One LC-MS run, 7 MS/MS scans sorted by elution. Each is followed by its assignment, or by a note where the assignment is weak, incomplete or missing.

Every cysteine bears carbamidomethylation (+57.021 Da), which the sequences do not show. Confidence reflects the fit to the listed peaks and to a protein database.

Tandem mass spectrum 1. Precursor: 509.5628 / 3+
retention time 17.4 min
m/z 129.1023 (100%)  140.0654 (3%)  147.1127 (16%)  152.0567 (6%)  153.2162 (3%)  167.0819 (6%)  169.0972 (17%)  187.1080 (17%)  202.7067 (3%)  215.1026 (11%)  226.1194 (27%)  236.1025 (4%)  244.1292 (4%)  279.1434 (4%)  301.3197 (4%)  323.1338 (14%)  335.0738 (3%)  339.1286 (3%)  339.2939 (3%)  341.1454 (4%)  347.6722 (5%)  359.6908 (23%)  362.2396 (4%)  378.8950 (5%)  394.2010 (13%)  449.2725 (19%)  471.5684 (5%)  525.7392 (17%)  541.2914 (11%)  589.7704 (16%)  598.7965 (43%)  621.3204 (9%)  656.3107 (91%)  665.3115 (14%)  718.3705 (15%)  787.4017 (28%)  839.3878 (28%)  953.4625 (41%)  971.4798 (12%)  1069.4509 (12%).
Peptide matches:
  VDDKPSS[Phospho]PGDSSKK - 0.98
Modified residues: phosphorylation on S7
Chemical formula: C59H100N17O28P
Monoisotopic mass: 1525.6661 Da
Precursor error: +0.3 ppm
Organism: Homo sapiens
Peak labels: 129.10 = y1-H2O+, 787.40 = y8-H3PO4+, 359.69 = y7++, 449.27 = y4+, 187.11 = a2+, 147.11 = y1+, 718.37 = y7+, 665.31 = y13-H3PO4++, 394.20 = y8-H3PO4++, 1069.45 = y10+, 971.48 = y10-H3PO4+, 215.10 = b2+, 621.32 = y6+, 362.24 = y3+

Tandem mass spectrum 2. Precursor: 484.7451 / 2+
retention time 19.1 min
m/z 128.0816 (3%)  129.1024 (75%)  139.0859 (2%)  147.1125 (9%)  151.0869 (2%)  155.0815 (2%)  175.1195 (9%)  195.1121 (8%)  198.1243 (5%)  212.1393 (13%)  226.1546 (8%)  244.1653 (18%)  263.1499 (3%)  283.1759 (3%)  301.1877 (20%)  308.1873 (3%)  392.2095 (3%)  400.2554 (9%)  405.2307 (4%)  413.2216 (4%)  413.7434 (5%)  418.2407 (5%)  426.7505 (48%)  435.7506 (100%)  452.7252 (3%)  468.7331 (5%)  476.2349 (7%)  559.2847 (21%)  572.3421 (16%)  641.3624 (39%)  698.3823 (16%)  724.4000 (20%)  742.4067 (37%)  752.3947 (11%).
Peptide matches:
  KTS[Phospho]ATVGPK - 0.85
  KT[Phospho]SATVGPK - 0.10
Too few site-determining ions to place the modification firmly.
Modified residues: phosphorylation on S3
Chemical formula: C38H70N11O16P
Monoisotopic mass: 967.4740 Da
Precursor error: +1.7 ppm
Organism: Homo sapiens
Peak labels under the best match: 435.75 = prec-H3PO4++, 129.10 = y1-H2O+, 641.36 = y7-H3PO4+, 742.41 = y8-H3PO4+, 301.19 = y3+, 724.40 = b8-H3PO4+, 244.17 = y2+, 572.34 = y6+, 212.14 = b2-H2O+, 400.26 = y4+, 147.11 = y1+, 226.15 = y2-H2O+, 476.23 = prec-NH3++, 283.18 = y3-H2O+, 155.08 = internal-GP

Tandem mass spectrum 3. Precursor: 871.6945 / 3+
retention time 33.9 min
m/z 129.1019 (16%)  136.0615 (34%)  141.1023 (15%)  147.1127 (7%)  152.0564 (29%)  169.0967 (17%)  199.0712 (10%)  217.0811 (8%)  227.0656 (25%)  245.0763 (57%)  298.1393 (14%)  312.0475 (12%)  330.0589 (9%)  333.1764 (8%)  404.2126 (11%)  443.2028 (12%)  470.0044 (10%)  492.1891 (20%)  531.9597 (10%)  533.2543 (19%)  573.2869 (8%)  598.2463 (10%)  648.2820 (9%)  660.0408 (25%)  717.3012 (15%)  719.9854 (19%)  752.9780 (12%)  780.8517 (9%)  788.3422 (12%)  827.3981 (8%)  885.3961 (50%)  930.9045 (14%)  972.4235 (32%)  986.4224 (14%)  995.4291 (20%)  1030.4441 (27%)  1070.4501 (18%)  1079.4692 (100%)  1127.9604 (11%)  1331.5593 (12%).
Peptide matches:
  EDLPAENGETKTEESPAS[Phospho]DEAGEK - 0.99
Modified residues: phosphorylation on S18
Chemical formula: C102H162N27O51P
Monoisotopic mass: 2612.0651 Da
Precursor error: -1.3 ppm
Organism: Homo sapiens
Peak labels: 1079.47 = y21-H3PO4++, 245.08 = b2+, 885.40 = y9-H3PO4+, 972.42 = y10-H3PO4+, 227.07 = b2-H2O+, 492.19 = y9++, 995.43 = y19-H3PO4++, 533.25 = y5+, 169.10 = internal-PA, 129.10 = y1-H2O+, 717.30 = y7-H3PO4+, 141.10 = internal-PA-CO, 930.90 = y18-H3PO4++, 298.14 = internal-PAE, 1331.56 = y13-H3PO4+, 443.20 = y9-H3PO4++, 788.34 = y8-H3PO4+, 404.21 = y4+, 598.25 = internal-PAENGE, 780.85 = y15-H3PO4++, 648.28 = y6+, 217.08 = a2+, 333.18 = y3+, 147.11 = y1+

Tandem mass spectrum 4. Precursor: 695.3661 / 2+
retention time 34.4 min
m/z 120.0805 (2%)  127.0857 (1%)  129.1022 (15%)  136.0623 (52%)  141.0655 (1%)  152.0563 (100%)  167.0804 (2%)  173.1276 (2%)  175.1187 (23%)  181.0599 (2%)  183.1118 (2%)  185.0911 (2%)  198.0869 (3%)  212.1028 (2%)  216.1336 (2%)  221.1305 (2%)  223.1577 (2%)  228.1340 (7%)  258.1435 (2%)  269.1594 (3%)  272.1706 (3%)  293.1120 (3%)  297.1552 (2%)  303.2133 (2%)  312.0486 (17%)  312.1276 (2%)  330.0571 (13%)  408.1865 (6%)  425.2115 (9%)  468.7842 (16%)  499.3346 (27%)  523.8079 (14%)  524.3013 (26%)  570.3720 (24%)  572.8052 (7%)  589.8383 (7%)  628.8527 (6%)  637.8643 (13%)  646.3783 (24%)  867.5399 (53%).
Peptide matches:
  LNQS[Phospho]PSLAPVKR - 0.99
Modified residues: phosphorylation on S4
Chemical formula: C57H101N18O20P
Monoisotopic mass: 1388.7177 Da
Precursor error: -0.0 ppm
Organism: Homo sapiens
Peak labels: 867.54 = y8+, 499.33 = y4+, 570.37 = y5+, 646.38 = prec-H3PO4++, 175.12 = y1+, 468.78 = y9-H3PO4++, 425.21 = b4-H3PO4+, 228.13 = b2+, 589.84 = y11-H3PO4++, 303.21 = y2+

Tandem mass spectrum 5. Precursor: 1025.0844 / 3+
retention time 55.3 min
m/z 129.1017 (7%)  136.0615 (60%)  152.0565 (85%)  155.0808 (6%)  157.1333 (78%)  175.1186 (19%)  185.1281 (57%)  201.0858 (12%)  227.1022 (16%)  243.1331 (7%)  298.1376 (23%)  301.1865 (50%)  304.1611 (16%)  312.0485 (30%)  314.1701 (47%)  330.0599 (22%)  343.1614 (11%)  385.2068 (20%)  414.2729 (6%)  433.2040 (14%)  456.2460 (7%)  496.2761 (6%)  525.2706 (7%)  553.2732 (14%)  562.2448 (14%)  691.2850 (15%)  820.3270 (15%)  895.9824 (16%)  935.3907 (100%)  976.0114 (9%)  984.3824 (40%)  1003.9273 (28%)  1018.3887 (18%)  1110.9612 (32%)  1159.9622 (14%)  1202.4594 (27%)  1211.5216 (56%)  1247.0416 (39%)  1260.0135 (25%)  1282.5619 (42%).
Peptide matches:
  ALEAASLSQHPPSLCIS[Phospho]DS[Phospho]EEEEEER - 0.80
Peak labels: 157.13 = a2+, 185.13 = b2+, 314.17 = b3+, 984.38 = y16-H3PO4++, 385.21 = b4+, 175.12 = y1+, 1018.39 = y8-H3PO4+, 304.16 = y2+, 820.33 = y6+, 691.29 = y5+, 433.20 = y3+, 562.24 = y4+, 525.27 = b6-H2O+, 456.25 = b5+

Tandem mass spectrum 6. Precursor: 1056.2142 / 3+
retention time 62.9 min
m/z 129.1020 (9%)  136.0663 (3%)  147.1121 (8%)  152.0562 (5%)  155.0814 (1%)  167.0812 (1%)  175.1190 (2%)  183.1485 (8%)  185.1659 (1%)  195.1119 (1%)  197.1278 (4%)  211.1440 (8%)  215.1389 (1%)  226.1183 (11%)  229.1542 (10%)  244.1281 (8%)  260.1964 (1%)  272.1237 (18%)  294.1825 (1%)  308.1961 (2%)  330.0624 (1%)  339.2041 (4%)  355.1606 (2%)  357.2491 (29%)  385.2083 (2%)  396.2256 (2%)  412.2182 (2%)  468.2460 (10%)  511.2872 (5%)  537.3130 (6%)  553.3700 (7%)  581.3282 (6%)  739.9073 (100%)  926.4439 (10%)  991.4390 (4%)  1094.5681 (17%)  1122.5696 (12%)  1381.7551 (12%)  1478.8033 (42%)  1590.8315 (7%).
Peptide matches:
  DGVLTLANNVT[Phospho]PAKDVPPLSETEATPVPIK - 0.80
  DGVLT[Phospho]LANNVTPAKDVPPLSETEATPVPIK - 0.10
Too few site-determining ions to place the modification firmly.
Organism: Homo sapiens
Peak labels under the best match: 739.91 = y14++, 1478.80 = y14+, 357.25 = y3+, 272.12 = b3+, 1381.76 = y13+, 468.25 = b5-H2O+, 129.10 = y1-H2O+, 183.15 = internal-PL-CO, 244.13 = a3+, 211.14 = internal-PL, 147.11 = y1+, 553.37 = y5+, 581.33 = b6-H2O+, 511.29 = internal-PAKDV, 197.13 = internal-VP, 385.21 = b4+, 412.22 = internal-PAKD, 308.20 = internal-PPL, 215.14 = internal-LT, 294.18 = internal-VPP, 195.11 = internal-PP, 260.20 = y2+

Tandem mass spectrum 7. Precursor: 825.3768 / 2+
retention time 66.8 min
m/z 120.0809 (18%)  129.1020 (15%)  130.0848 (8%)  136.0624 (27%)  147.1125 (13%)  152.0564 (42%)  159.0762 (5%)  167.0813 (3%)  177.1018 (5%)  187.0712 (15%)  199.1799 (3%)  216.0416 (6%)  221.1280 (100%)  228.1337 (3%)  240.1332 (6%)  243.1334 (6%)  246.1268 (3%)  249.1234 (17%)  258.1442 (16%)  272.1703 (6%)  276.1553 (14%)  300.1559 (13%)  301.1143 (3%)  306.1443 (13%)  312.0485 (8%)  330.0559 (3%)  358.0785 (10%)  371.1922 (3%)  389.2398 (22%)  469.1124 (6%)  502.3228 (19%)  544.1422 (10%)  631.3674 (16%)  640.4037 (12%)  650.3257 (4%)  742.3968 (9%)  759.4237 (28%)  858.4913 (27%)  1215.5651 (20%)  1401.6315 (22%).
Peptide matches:
  TFGENY[Phospho]VQELLEK - 0.99
Modified residues: phosphorylation on Y6
Chemical formula: C71H109N16O27P
Monoisotopic mass: 1648.7386 Da
Precursor error: +0.3 ppm
Organism: Homo sapiens
Peak labels: 221.13 = a2+, 759.42 = y6+, 858.49 = y7+, 389.24 = y3+, 1401.63 = y11+, 1215.57 = y9+, 502.32 = y4+, 120.08 = imm(F), 249.12 = b2+, 258.14 = y2-H2O+, 631.37 = y5+, 187.07 = internal-GE, 129.10 = y1-H2O+, 276.16 = y2+, 306.14 = b3+, 147.11 = y1+, 358.08 = internal-NY[Phospho], 544.14 = internal-GENY[Phospho], 742.40 = y6-NH3+, 130.08 = y1-NH3+, 216.04 = imm(Y(ph)), 243.13 = internal-EL, 159.08 = internal-GE-CO, 301.11 = internal-GEN, 371.19 = internal-QEL, 228.13 = internal-VQ

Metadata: Organism(s): Homo sapiens. Experimental condition: material: cancer cell line. For digestion, trypsin was used. The instrument was Q Exactive Plus.